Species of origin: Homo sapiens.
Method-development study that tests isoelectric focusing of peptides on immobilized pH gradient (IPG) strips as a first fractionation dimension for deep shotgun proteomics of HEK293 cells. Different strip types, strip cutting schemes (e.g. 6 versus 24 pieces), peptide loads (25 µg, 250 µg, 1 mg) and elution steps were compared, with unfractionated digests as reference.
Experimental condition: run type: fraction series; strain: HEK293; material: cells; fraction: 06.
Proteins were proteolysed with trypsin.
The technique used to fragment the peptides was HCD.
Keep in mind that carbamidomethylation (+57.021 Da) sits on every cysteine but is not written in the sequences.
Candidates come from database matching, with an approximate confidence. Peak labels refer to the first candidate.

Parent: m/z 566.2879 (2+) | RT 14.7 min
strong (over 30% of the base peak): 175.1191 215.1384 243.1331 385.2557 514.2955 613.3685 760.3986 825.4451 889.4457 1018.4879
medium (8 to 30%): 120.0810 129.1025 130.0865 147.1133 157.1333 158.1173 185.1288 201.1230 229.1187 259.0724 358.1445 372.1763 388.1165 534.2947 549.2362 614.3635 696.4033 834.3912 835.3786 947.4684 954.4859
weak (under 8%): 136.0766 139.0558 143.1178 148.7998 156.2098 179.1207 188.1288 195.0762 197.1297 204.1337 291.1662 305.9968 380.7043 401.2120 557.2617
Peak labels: 175.1191 is y1; 201.1230 is VE-CO internal; 215.1384 is a2; 229.1187 is VE internal; 243.1331 is b2; 372.1763 is b3; 380.7043 is y6^2+; 385.2557 is y3; 514.2955 is y4; 613.3685 is y5; 696.4033 is y6-CH4SO; 760.3986 is y6; 825.4451 is y7-CH4SO; 889.4457 is y7; 954.4859 is y8-CH4SO; 1018.4879 is y8
Peptide: IEEM(ox)VEPLR (near certain, 99%)
PTMs: oxidation on M4 | Calculated monoisotopic mass: 1130.5642 Da | Mass error: -2.6 ppm | Matched intensity: 68% | Bond coverage: 7 of 8 | Source protein: UDP-glucuronic acid decarboxylase 1 (UXS1, Q8NBZ7) | Observed mass: 1130.561 Da | Order taken from the database: P7-L8